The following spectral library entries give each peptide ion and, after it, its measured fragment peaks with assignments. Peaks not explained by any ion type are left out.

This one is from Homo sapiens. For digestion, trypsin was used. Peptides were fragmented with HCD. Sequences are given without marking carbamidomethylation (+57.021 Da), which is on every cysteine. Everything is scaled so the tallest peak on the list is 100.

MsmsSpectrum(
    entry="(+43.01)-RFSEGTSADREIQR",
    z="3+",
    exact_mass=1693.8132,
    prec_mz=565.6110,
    mz_array=np.array([158.093,175.119,200.114,303.177,351.206,416.261,545.304,559.609,559.936,563.257,620.279,622.303,631.311,640.287,674.826,684.380,696.829,721.324,739.355,748.362,752.346,760.859,799.406,870.444,957.475,977.398,994.425]),
    intensity_array=np.array([5,26,3,3,26,5,7,12,100,7,5,3,7,8,13,4,5,3,5,19,6,10,9,5,6,3,7]),
    label=["y1-NH3","y1","b1","y2","y5 2+","y3","y4","p-H2O 3+","p-NH3 3+","b4","b5","y11-H2O 2+","y11 2+","b11 2+","y12 2+","y5-NH3","b12 2+","b6","y13-H2O 2+","y13 2+","b13-NH3 2+","b13 2+","y6-NH3","y7-NH3","y8-NH3","b9-NH3","b9"]
)
Confidence in the match: 99%

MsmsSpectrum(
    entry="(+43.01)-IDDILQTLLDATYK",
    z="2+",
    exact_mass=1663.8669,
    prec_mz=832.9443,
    mz_array=np.array([101.071,129.103,130.087,136.076,147.113,157.097,187.145,199.181,201.123,215.139,227.175,229.118,242.151,272.123,310.176,343.195,344.145,387.151,411.223,472.240,482.260,500.238,597.286,613.318,710.366,823.453,824.434,842.436,924.513,1034.540,1052.568,1165.645,1508.802,1509.797]),
    intensity_array=np.array([7,84,7,33,28,81,5,16,20,7,5,18,8,17,10,6,35,100,7,22,20,52,22,15,26,23,19,6,37,9,35,55,9,9]),
    label=["immonium Q","a1","y1-NH3","immonium Y","y1","b1","int. TL-CO","int. IL-CO","int. DI-CO","int. TL","int. IL","int. DI","int. LQ","b2","y2","int. LQT","int. DDI","b3","y3","a4","y4","b4","y5","b5","y6","y7","p-NH3 2+","b7","y8","y9-H2O","y9","y10","y13","y13 iso1"]
)
Confidence in the match: 99%